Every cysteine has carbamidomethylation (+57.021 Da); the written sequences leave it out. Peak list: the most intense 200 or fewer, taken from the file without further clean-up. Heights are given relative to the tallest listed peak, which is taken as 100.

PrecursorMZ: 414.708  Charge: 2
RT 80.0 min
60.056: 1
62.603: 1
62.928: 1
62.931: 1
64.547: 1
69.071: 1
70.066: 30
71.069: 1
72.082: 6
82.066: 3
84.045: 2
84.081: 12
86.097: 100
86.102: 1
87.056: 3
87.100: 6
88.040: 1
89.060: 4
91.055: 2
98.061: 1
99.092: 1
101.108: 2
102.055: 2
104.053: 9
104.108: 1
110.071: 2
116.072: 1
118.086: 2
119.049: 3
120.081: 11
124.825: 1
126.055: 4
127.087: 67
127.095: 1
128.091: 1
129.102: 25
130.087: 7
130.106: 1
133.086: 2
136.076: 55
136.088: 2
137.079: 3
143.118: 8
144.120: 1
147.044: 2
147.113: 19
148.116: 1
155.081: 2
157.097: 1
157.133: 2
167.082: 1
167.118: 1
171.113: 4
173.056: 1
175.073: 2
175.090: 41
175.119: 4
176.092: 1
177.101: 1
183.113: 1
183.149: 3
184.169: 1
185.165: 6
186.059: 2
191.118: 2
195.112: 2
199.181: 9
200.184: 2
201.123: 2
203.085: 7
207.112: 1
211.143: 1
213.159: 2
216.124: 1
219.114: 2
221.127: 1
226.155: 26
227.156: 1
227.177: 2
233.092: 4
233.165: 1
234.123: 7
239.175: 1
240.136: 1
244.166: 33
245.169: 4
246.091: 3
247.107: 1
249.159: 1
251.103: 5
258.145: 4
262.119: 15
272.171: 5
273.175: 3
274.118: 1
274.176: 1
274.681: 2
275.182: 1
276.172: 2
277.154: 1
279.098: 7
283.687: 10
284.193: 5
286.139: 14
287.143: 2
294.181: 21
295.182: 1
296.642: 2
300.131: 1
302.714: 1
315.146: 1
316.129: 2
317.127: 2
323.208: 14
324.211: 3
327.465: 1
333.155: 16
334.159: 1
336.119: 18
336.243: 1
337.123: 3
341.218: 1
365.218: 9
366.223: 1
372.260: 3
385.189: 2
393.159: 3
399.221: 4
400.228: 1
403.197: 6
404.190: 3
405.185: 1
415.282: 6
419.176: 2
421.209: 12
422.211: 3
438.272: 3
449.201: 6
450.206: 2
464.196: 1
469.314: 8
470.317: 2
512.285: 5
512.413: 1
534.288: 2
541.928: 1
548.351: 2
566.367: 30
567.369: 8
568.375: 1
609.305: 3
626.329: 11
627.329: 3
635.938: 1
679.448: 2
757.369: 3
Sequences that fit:
1. AMNFAFK | 95%
PTMs: none | Theoretical neutral mass: 827.4000 Da | Intensity explained: 22%
Labelled peaks:
* 84.08 = imm. K-NH3
* 87.06 = imm. N
* 101.11 = imm. K
* 104.05 = imm. M
* 120.08 = imm. F
* 129.10 = y1-H2O
* 130.09 = y1-NH3
* 130.11 = y1-H2O iso1
* 147.11 = y1
* 148.12 = y1 iso1
* 175.09 = a2
* 176.09 = a2 iso1
* 203.09 = b2
* 276.17 = y2-H2O
* 277.15 = y2-NH3
* 294.18 = y2
* 295.18 = y2 iso1
* 317.13 = b3
* 365.22 = y3
* 366.22 = y3 iso1
* 464.20 = b4
* 512.29 = y4
* 609.31 = y5-NH3
* 626.33 = y5
* 627.33 = y5 iso1
* 757.37 = y6

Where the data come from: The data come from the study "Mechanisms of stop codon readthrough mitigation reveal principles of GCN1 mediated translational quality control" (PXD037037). The study covers Caenorhabditis elegans and Homo sapiens. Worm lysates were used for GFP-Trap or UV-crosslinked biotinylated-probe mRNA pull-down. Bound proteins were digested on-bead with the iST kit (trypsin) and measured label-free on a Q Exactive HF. enzyme=trypsin. Instrument: Q Exactive HF; fragmentation: HCD.